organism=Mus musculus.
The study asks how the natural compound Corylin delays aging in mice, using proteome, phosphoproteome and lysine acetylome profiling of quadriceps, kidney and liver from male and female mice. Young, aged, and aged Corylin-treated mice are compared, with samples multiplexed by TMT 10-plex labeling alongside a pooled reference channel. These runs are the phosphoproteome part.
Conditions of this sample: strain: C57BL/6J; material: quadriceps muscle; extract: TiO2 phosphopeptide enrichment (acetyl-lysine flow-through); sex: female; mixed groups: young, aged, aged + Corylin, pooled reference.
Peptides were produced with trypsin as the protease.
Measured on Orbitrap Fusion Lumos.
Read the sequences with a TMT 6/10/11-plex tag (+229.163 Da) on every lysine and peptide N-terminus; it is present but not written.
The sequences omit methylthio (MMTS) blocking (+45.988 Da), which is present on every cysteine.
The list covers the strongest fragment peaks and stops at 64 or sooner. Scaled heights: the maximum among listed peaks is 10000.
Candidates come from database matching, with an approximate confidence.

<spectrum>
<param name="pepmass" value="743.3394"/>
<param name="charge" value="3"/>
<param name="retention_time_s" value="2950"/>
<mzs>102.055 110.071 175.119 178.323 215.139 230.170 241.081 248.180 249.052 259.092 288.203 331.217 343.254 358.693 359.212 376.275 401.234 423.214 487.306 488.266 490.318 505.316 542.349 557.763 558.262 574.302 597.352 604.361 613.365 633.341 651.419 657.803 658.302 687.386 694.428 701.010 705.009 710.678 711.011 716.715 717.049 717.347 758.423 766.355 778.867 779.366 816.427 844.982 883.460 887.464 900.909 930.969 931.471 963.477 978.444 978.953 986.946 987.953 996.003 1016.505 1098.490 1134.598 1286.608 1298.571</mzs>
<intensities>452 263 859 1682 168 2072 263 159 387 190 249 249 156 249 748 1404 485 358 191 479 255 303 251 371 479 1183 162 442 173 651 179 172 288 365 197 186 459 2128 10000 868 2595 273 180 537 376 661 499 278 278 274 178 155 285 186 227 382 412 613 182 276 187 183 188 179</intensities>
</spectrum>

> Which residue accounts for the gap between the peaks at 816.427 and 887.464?
Spacing 71.037 -> alanine (A), residue mass 71.037.

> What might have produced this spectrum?
TQDIEAEAS(+79.97)EERQQER
Est. probability: 99%
Also possible: -

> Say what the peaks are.
710.678 is prec-H3PO4+++, 230.170 is cleaved tag, 574.302 is b3+, 175.119 is y1+, 779.366 is y13-H3PO4++ M+1, 816.427 is b5+, 558.262 is y9-H3PO4++ M+1, 102.055 is imm E, 778.867 is y13-H3PO4++, 557.763 is y9-H3PO4++, 687.386 is b4+, 423.214 is y6++, 1016.505 is b7+, 887.464 is b6+, 358.693 is y5++, 331.217 is b1+, 657.803 is y11-H3PO4++